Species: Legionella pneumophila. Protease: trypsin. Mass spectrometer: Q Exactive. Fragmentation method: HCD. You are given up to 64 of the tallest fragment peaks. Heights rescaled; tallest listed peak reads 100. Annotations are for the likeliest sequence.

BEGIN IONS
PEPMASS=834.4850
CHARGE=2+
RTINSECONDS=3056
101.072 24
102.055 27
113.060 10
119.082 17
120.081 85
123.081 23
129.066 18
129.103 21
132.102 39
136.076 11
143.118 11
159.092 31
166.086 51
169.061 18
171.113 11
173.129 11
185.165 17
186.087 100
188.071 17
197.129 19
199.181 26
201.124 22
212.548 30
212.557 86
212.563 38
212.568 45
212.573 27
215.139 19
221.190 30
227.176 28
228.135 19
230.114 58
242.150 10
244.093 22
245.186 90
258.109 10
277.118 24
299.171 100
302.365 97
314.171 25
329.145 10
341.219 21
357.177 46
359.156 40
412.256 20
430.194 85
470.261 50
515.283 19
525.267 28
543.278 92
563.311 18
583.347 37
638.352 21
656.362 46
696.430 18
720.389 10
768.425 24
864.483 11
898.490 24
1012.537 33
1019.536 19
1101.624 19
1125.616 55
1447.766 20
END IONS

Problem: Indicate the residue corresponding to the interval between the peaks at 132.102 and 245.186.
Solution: The spacing comes out at 113.084. That corresponds to leucine or isoleucine (L/I), residue mass 113.084.

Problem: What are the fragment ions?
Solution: 132.102 y1, 245.186 y2, 230.114 b2, 359.156 b3, 430.194 b4, 543.278 b5, 656.362 b6, 898.490 b8, 1012.537 b9, 1125.616 b10, 227.176 y2-H2O, 412.256 y4-H2O, 525.267 b5-H2O, 638.352 b6-H2O, 515.283 a5, 299.171 IGQ internal, 314.171 EAI internal, 329.145 QEA internal, 341.219 NLI internal, 357.177 LEN internal, 470.261 ILEN internal, 101.072 immonium Q, 102.055 immonium E

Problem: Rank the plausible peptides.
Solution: TQEAIILENLIGQLL, high

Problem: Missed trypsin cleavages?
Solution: It has none.

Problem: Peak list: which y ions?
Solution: y1 and y2.